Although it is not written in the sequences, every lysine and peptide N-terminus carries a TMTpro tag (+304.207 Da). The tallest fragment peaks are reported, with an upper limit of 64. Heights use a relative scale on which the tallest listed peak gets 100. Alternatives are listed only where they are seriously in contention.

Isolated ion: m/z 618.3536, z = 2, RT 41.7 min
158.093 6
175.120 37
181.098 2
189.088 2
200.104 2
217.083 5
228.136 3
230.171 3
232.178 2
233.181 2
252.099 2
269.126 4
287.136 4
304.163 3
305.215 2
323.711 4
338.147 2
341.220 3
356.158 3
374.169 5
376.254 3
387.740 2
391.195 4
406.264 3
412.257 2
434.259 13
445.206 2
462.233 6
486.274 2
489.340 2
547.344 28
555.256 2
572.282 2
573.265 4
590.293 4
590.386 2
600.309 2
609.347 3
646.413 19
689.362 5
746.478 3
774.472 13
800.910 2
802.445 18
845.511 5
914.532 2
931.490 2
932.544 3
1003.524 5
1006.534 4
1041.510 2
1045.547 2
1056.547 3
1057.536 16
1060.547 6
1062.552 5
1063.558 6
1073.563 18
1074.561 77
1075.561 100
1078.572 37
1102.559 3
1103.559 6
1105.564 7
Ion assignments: y_1-NH3 158.093, y_1 175.120, y_2-NH3 287.136, y_2 304.163, cleaved tag 305.215, internal LVQ 341.220, y_3-NH3 374.169, y_3 391.195, a_1 406.264, internal LVQA 412.257, b_1 434.259, y_4-NH3 445.206, y_4 462.233, b_2 547.344, y_5-H2O 572.282, y_5-NH3 573.265, y_5 590.293, precursor-H2O²⁺ 609.347, b_3 646.413, y_6 689.362, a_4 746.478, b_4 774.472, y_7 802.445, b_5 845.511, b_6-H2O 914.532, b_6 932.544
Hits:
* ELVQASER 99%
Modifications: only the fixed ones | Elemental formula: C46[13C]7H91N13[15N]2O18 | Monoisotopic mass: 1234.6842 Da | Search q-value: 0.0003 | Protein match: Serine/threonine-protein kinase MRCK alpha (Cdc42bpa, Q3UU96) | Species: Mus musculus | Residues the ladder does not order: none

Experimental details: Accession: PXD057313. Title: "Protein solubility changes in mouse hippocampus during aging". Source organism: Mus musculus. The sample: run type: fraction series; material: hippocampus; fraction: 27. The sample was digested using trypsin. The mass spectrometer used was Orbitrap Exploris 480, with HCD as the fragmentation method.